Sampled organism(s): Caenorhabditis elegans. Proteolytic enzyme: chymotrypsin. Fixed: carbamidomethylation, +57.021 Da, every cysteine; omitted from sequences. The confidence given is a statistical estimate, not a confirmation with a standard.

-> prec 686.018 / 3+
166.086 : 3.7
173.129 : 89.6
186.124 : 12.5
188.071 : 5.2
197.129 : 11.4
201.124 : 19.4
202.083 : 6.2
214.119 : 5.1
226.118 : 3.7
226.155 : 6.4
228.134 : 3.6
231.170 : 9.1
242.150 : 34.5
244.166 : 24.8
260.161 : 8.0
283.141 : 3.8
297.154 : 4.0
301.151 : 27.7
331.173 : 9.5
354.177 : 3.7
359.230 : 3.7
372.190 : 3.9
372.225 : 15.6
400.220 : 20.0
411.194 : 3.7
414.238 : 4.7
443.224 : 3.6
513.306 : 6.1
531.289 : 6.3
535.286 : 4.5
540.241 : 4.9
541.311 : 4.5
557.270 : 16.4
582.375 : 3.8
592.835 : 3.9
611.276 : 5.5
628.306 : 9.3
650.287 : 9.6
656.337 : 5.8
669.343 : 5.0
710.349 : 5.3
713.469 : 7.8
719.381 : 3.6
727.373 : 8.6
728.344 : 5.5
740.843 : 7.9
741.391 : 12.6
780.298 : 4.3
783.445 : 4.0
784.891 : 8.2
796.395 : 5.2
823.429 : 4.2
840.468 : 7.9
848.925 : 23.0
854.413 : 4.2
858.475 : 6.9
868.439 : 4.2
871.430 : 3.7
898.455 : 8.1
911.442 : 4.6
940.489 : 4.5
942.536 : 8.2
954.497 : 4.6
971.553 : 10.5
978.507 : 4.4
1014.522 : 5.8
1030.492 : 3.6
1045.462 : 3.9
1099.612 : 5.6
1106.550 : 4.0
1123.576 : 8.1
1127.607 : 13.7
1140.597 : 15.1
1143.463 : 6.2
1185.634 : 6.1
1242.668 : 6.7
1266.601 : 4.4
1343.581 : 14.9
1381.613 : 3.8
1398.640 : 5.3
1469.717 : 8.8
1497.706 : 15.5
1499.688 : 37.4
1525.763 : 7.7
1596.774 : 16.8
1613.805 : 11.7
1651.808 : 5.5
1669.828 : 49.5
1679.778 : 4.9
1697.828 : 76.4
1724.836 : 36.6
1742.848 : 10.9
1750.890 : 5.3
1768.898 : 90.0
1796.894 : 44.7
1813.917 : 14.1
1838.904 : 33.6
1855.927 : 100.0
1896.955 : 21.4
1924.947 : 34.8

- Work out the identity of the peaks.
  260.161 [y2], 359.230 [y3], 713.469 [y6], 942.536 [y8], 1185.634 [y10], 1525.763 [y13], 1768.898 [y15], 1855.927 [y16], 201.124 [b2], 531.289 [b5], 871.430 [b8], 1343.581 [b12], 1499.688 [b13], 1697.828 [b15], 1796.894 [b16], 1924.947 [b17], 242.150 [y2-H2O], 1750.890 [y15-H2O], 1838.904 [y16-NH3], 173.129 [a2], 1669.828 [a15], 1896.955 [a17], 228.134 [VQ internal], 331.173 [SSR internal]

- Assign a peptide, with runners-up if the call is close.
  TVSSRPENNENDRVVVQL (prob. 99%)